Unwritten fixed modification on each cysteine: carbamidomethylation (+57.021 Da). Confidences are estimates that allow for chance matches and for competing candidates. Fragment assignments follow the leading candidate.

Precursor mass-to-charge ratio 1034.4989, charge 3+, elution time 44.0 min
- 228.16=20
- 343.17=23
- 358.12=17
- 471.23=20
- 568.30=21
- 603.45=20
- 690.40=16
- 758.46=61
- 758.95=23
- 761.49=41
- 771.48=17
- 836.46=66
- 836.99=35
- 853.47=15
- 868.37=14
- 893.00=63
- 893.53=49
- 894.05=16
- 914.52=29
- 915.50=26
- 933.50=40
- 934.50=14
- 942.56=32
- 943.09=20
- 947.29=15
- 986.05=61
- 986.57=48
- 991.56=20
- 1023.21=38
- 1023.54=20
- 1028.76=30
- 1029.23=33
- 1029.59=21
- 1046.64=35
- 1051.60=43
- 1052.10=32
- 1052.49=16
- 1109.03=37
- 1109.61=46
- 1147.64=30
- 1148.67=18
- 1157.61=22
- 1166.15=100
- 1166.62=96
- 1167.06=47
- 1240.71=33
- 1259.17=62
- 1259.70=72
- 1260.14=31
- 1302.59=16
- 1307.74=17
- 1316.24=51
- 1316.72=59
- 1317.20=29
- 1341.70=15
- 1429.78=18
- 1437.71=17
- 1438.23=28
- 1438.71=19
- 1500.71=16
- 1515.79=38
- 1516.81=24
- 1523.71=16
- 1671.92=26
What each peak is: 603.45 [y5], 690.40 [y6], 761.49 [y7], 933.50 [y9], 1046.64 [y10], 1147.64 [y11], 1341.70 [y13], 1515.79 [y15], 758.46 [y15²⁺], 1671.92 [y17], 836.46 [y17²⁺], 893.00 [y18²⁺], 942.56 [y19²⁺], 986.05 [y20²⁺], 1051.60 [y21²⁺], 1109.03 [y22²⁺], 1166.15 [y23²⁺], 1259.17 [y24²⁺], 1316.24 [y25²⁺], 1437.71 [y27²⁺], 228.16 [b2], 343.17 [b3], 471.23 [b4], 771.48 [b6], 568.30 [b5-NH3], 868.37 [b7-NH3], 934.50 [y9 isotope], 1148.67 [y11 isotope], 1516.81 [y15 isotope]
Possible peptides:
  INDQNWNDMSVLGVSSGHTLGDASPLFAR | 99%
Share of listed intensity explained: 49%; Cleavages seen: 19 of 28; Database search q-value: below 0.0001; From protein: Methionine--tRNA ligase (metG, A9A2E8); Residues: 506-534; Organism: Nitrosopumilus maritimus; Observed mass: 3100.475 Da; Order not shown by the fragments: I1-N2, G13-V14, G17-H18, G21-D22, P25-R29

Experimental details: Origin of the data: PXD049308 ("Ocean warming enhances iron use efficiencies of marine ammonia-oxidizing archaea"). This one is from Nitrosopumilus maritimus SCM1. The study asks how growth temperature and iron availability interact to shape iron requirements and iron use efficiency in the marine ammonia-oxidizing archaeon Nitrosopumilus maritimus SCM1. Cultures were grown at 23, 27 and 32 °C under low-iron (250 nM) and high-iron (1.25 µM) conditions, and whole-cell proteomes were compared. The sample: strain: SCM1; material: whole cells; medium: trace metal clean medium with 1 mM ammonia. Digestion: trypsin. Measured on Orbitrap Fusion. Low-resolution MS/MS; allow 0.5 m/z on fragment masses.